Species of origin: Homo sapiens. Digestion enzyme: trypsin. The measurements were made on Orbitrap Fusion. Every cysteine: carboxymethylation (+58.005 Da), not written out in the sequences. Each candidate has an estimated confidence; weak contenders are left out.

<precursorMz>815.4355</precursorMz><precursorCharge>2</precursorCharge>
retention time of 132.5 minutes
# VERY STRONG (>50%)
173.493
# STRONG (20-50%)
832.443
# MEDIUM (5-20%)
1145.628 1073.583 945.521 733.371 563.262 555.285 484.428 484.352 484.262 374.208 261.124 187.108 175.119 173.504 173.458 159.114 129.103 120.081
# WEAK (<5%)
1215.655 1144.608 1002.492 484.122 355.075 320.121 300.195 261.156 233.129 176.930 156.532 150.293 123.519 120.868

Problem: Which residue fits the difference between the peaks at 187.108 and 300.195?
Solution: The peaks are 113.087 apart, matching leucine or isoleucine (L/I) with residue mass 113.084.

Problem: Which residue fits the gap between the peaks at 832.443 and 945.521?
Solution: The match is leucine or isoleucine (L/I): gap 113.078, residue mass 113.084.

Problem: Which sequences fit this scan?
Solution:
  SVLDAAQIVGLNCLR [high]

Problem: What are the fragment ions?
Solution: [(175.12, "y1"), (563.26, "y4"), (733.37, "y6"), (832.44, "y7"), (945.52, "y8"), (1073.58, "y9"), (1144.61, "y10"), (1215.66, "y11"), (187.11, "b2"), (300.20, "b3"), (159.11, "a2")]

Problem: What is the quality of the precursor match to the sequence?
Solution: Since the calculated m/z is 815.4351, the error works out to +0.5 ppm.